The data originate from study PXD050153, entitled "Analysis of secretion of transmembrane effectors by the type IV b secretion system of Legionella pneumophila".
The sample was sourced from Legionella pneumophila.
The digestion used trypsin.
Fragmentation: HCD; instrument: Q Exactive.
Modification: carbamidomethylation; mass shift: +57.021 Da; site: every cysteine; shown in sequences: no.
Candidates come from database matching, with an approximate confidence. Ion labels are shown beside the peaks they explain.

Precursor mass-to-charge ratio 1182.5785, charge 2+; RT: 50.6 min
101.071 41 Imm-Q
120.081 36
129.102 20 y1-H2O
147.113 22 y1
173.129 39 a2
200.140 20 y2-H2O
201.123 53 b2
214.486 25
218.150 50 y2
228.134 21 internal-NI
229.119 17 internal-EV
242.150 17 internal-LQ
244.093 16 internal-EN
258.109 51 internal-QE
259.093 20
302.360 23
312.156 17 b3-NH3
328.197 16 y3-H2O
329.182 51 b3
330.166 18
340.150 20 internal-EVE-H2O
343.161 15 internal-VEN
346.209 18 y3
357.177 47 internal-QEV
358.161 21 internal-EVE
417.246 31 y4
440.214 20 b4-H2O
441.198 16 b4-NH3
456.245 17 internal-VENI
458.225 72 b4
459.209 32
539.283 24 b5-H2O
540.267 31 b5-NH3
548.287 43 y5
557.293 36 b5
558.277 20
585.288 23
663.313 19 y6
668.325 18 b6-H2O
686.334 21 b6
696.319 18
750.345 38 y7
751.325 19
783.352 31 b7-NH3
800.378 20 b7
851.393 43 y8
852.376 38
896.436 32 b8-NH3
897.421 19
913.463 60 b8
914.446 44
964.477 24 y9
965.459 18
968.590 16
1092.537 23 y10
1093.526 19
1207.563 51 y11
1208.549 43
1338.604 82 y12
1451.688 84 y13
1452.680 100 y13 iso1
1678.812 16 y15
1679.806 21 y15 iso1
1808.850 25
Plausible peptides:
#1 SLQEVENIIMDQLTSDMAQAK, 0.99
PTMs: none | Chemical formula: C98H166N26O37S2 | Error: +3.2 ppm | Bond coverage: 19 of 20 | Taxon: Legionella pneumophila | Stretches of unproven order: S1-L2